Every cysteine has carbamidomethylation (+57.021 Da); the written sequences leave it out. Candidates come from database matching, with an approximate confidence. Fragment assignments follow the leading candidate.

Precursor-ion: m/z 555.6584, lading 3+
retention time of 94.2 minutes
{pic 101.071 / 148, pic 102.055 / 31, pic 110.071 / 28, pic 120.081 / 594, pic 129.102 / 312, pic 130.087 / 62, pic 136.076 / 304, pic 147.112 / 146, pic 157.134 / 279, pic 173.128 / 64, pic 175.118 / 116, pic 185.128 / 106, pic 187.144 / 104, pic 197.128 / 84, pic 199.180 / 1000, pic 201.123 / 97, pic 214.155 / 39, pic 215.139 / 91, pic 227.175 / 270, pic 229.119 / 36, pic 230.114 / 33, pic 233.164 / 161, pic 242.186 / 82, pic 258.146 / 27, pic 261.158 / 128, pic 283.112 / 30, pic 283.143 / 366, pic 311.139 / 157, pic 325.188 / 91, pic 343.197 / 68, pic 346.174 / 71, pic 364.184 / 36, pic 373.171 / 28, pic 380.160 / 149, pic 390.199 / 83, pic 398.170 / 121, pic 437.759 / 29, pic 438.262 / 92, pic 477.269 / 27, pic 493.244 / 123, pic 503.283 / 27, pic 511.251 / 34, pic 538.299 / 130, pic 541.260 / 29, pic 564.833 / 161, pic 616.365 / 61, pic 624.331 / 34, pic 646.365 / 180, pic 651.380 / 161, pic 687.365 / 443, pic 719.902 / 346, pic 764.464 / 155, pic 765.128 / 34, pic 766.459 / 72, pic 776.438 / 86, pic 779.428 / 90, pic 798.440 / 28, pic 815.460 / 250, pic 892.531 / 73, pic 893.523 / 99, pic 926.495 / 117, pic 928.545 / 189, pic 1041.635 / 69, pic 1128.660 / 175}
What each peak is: 147.112 (y1 +K) | 390.199 (y3 +NE) | 503.283 (y4 +I) | 687.365 (y6 +PS) | 815.460 (y7 +K) | 928.545 (y8 +I) | 1041.635 (y9 +L) | 1128.660 (y10 +S) | 564.833 (y10²⁺) | 646.365 (y11²⁺ +Y) | 719.902 (y12²⁺ +F) | 776.438 (y13²⁺ +I) | 227.175 (b2 +II) | 624.331 (b5 +FYS) | 129.102 (y1-H2O) | 130.087 (y1-NH3) | 258.146 (y2-H2O) | 373.171 (y3-NH3) | 798.440 (y7-NH3) | 199.180 (a2) | 173.128 (internal SL-CO) | 201.123 (internal SL) | 233.164 (internal IF-CO) | 242.186 (internal IK) | 261.158 (internal IF) | 283.143 (internal FY-CO) | 311.139 (internal FY) | 346.174 (internal YSL-H2O) | 364.184 (internal YSL) | 380.160 (internal FYS-H2O) | 398.170 (internal FYS) | 477.269 (internal YSLI) | 511.251 (internal IFYS) | 541.260 (internal PSINE) | 102.055 (E immonium) | 120.081 (F immonium) | 136.076 (Y immonium)
Peptide call: IIFYSLIKPSINEK
Probability correct: 99%
PTMs: none; Formula: C80H129N17O21; Monoisotopic mass: 1663.9549 Da; Matched intensity: 72%; Cleavages seen: 11 of 13; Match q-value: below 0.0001; Source protein: ATP-dependent RNA helicase SUPV3L1, mitochondrial (Supv3l1, Q80YD1); Position in protein: 438-451; Measured neutral mass: 1663.953 Da

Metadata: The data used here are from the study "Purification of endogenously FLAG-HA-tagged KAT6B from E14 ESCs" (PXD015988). The sample was taken from Mus musculus. Experimental condition: strain: E14 embryonic stem cells; material: nuclear extract; genotype: endogenous N-terminal FLAG-HA-tagged Kat6b; treatment: FLAG affinity purification, bait KAT6B; extract: anti-FLAG pull-down eluate, in-gel trypsin digest. The digestion used trypsin. Tandem mass spectra were obtained on Orbitrap Fusion Lumos by means of HCD fragmentation.